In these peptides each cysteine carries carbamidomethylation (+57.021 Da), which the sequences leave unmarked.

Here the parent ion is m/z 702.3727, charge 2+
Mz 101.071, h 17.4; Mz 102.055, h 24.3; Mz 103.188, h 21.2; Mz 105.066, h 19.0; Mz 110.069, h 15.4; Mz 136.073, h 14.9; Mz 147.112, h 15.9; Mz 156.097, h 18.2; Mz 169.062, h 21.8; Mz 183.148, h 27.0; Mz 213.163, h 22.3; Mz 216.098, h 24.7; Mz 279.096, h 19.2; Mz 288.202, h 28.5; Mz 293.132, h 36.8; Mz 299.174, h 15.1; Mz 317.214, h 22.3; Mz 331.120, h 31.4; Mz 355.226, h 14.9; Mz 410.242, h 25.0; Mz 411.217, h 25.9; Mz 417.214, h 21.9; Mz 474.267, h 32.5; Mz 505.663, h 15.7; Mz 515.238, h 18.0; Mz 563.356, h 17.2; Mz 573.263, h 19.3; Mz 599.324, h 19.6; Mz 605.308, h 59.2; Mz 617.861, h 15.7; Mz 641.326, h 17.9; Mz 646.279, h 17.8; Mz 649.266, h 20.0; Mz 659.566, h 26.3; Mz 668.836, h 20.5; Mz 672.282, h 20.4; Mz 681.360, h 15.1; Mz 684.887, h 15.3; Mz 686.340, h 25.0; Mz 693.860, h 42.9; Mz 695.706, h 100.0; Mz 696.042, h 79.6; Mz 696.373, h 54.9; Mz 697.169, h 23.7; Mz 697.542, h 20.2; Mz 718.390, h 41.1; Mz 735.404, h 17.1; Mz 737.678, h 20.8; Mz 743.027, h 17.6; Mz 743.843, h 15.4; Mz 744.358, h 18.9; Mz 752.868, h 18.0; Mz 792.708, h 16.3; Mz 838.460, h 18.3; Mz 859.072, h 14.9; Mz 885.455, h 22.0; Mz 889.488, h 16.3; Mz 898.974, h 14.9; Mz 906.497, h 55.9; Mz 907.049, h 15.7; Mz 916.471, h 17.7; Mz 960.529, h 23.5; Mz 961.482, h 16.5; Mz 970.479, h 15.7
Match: SQDLAK[Carbamyl]IMADIR
Estimated confidence: 0.90
PTMs: carbamylation on K6; Formula: C58H102N18O20S; Theoretical neutral mass: 1402.7238 Da; Intensity explained: 23%; From protein: Keratin, type I cytoskeletal 18 (KRT18, P05783); Protein's organism: Homo sapiens
Ion assignments: 101.071 is imm. Q, 216.098 is b2, 288.202 is y2, 331.120 is b3, 474.267 is y4, 515.238 is b5, 605.308 is y5, 686.340 is b6, 693.860 is precursor-NH3(2+), 718.390 is y6, 889.488 is y7, 960.529 is y8

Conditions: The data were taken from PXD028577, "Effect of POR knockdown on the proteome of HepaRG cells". Source species: Homo sapiens. Proteomic effects of CRISPR/Cas9-mediated POR knockdown in the human hepatic cell line HepaRG were studied. Two independent POR knockdown lines were compared with a vector control line using label-free LC-MS/MS, with three biological replicates each. Recorded for this sample: strain: HepaRG; material: differentiated HepaRG cells. Digestion: trypsin. Spectra from 6550 iFunnel Q-TOF LC/MS.